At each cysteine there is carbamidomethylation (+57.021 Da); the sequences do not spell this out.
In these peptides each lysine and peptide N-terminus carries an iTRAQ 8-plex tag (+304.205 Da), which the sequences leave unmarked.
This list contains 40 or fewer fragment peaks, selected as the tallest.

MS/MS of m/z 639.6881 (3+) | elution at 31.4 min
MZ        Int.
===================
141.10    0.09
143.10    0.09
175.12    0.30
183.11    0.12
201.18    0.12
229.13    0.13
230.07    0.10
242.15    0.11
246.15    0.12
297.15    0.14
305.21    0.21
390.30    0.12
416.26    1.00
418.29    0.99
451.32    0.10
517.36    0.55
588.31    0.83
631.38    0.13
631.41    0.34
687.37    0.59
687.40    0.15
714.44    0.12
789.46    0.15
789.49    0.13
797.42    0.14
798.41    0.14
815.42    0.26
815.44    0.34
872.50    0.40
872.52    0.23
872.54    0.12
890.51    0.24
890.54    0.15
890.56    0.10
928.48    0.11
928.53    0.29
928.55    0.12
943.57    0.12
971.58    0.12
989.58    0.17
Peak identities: 175.12 y1+, 229.13 y2-NH3+, 246.15 y2+, 390.30 a1+, 416.26 y4+, 418.29 b1+, 517.36 b2+, 588.31 y6+, 631.41 b3+, 687.37 y7+, 714.44 b4-H2O+, 789.49 b5+, 797.42 y8-H2O+, 798.41 y8-NH3+, 815.44 y8+, 872.52 b6-H2O+, 890.51 b6+, 928.53 y9+, 971.58 b7-H2O+, 989.58 b7+
Proposed peptide: IVNTGTVLQVGDGIAR
Conf.: 0.99
Other candidates: none
Modifications: only the fixed ones; Formula: C76[13C]7H145N24[15N]O26; Theoretical neutral mass: 1916.0998 Da; Intensity explained: 71%; Backbone bonds with an ion: 12 of 15; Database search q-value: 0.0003; Neutral mass: 1916.042 Da

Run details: The analysed material came from Arachis hypogaea. Digestion protease: trypsin. Mass spectrometer used: TripleTOF 5600.